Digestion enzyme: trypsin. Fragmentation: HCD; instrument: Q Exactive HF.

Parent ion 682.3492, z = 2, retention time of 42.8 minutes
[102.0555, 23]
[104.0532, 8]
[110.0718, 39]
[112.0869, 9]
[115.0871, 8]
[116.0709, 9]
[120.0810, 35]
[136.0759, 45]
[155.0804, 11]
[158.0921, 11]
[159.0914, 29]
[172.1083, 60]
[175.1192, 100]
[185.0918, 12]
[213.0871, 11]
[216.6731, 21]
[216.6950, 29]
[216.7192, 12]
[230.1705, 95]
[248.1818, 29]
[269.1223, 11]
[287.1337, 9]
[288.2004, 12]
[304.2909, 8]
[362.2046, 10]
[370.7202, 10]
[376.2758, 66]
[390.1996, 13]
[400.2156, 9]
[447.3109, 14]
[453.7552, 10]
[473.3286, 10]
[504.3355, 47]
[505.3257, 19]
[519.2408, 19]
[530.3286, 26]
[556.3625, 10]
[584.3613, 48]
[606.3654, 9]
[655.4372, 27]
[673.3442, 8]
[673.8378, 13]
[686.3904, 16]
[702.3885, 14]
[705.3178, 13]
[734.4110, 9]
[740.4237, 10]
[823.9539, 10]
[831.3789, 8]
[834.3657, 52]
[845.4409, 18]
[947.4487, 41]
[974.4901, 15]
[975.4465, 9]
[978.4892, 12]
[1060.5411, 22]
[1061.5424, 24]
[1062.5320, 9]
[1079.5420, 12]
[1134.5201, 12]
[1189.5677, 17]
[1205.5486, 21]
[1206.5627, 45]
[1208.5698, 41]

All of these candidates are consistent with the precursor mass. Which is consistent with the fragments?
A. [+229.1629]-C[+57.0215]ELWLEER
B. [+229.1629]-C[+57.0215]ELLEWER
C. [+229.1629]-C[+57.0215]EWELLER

C, i.e. [+229.1629]-C[+57.0215]EWELLER. Count the b and y ions that match: 7 for A, 7 for B and 11 for C.

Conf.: 0.99
Peak assignments:
102.0555 imm(E)
112.0869 imm(R-NH3)
158.0921 y1-NH3
159.0914 imm(W)
175.1192 y1
230.1705 whole tag
287.1337 y2-NH3
362.2046 a1
390.1996 b1
400.2156 y3-NH3
519.2408 b2
530.3286 y4
673.3442 precursor-H2O²⁺
673.8378 precursor-NH3²⁺
705.3178 b3
834.3657 b4
845.4409 y6
947.4487 b5
974.4901 y7
1060.5411 b6
1061.5424 b6 isotope
1189.5677 b7